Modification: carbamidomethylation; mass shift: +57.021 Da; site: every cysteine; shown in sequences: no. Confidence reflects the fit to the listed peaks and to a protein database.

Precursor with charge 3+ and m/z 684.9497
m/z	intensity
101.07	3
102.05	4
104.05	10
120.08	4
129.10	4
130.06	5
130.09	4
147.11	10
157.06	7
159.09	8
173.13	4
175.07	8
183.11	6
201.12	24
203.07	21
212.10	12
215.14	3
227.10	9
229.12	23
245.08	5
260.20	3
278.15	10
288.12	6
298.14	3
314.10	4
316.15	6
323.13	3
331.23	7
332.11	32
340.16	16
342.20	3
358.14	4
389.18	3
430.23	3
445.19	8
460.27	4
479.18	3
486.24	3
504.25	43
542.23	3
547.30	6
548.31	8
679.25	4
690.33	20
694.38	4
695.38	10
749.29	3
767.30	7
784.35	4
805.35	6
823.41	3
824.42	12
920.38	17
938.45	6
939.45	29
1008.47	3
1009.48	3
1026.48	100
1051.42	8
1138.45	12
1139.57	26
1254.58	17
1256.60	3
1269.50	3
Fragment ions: 147.11 is y1 | 278.15 is y2 | 504.25 is y4 | 690.33 is y5 | 805.35 is y6 | 920.38 is y7 | 1051.42 is y8 | 1138.45 is y9 | 1269.50 is y10 | 203.07 is b2 | 332.11 is b3 | 445.19 is b4 | 784.35 is b7 | 129.10 is y1-18 | 130.09 is y1-17 | 389.18 is y3-18 | 486.24 is y4-18 | 314.10 is b3-18 | 175.07 is a2 | 340.16 is PNQ internal | 358.14 is PEM internal | 101.07 is immonium Q | 102.05 is immonium E | 104.05 is immonium M | 159.09 is immonium W
Proposed peptide: SDELPNQMSMDDWPEMK
Assignment confidence: 99%
Modifications: none; Formula: C85H129N21O32S3; Explained intensity: 40%; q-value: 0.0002

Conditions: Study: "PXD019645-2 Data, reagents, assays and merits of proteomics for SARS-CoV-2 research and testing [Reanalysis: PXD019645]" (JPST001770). Peptides were generated by digestion with trypsin. Instrument = Orbitrap Fusion Lumos.